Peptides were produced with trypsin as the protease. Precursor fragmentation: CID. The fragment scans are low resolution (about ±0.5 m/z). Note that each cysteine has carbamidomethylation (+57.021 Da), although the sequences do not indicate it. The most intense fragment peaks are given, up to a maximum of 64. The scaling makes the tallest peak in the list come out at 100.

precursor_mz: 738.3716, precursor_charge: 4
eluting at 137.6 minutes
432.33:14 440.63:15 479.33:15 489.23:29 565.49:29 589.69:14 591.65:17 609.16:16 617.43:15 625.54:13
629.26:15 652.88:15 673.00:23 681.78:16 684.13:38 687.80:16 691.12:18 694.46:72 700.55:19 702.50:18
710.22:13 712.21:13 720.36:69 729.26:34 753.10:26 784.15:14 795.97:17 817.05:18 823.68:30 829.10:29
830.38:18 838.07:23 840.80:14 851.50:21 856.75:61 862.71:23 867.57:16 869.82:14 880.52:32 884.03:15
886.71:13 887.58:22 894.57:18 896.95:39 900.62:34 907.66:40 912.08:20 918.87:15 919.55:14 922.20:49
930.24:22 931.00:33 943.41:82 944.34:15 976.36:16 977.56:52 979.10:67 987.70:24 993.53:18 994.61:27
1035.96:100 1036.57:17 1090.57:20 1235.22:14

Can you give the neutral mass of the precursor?
From (m/z − 1.00728) × 4 we get 2949.457 Da.

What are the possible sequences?
SIFHVMDFISVDK[+8.0142]ENDANWETVLPK[+8.0142]
Estimated probability: 0.99

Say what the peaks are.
{"y5": 565.49, "y6": 694.46, "b14++ or y14-H2O++": 829.10, "b7": 830.38, "y14++": 838.07, "y7": 880.52, "y15++": 887.58, "b23+++": 900.62, "y16++": 931.00, "b16++": 943.41, "b8": 977.56, "b17++": 979.10, "y17++": 987.70, "y8": 994.61, "b18++": 1035.96, "b9": 1090.57, "b21-H2O++": 1235.22}

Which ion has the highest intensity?
m/z 1035.96 corresponds to b18++, i.e. the first 18 residues (SIFHVMDFISVDKENDAN), charge 2+.